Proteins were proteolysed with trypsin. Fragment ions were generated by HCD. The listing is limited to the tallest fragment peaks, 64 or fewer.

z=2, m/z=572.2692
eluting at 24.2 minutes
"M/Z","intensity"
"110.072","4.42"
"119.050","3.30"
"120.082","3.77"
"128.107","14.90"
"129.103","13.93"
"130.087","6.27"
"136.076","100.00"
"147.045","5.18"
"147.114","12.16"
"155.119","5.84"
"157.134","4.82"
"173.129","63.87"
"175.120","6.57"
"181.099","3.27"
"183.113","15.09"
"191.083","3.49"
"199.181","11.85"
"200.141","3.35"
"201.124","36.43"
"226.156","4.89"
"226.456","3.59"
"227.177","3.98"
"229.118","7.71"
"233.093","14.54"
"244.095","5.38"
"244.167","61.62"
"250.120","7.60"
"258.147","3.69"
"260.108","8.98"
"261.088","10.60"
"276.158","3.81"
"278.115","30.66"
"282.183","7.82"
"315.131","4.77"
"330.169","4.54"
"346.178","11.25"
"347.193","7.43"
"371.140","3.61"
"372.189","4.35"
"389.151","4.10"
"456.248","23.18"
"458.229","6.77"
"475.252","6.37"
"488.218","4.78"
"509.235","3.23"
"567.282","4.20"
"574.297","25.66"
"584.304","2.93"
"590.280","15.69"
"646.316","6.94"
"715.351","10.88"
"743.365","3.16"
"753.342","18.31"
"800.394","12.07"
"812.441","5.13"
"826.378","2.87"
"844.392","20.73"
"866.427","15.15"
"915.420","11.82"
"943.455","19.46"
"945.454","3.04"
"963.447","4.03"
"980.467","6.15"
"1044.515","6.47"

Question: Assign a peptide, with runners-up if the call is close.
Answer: YNLYDQAEK
Probability: 99%

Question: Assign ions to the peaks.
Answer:
- imm. Y, 136.08
- b2, 278.12
- y6, 753.34
- y5, 590.28
- y7, 866.43
- y1-H2O, 129.10
- y1, 147.11
- b2-NH3, 261.09
- b2-H2O, 260.11
- a2, 250.12
- y3, 347.19
- y4-NH3, 458.23
- y4, 475.25
- y1-NH3, 130.09
- y8, 980.47
- int. DQA, 315.13
- y3-NH3, 330.17
- y8-NH3, 963.45
- y2, 276.16
- y2-H2O, 258.15

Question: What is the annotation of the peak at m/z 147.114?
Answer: Peak m/z 147.114 -> y1: the last residue (K), charge 1+.

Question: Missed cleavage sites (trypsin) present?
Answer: Zero.

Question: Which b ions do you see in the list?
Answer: b2.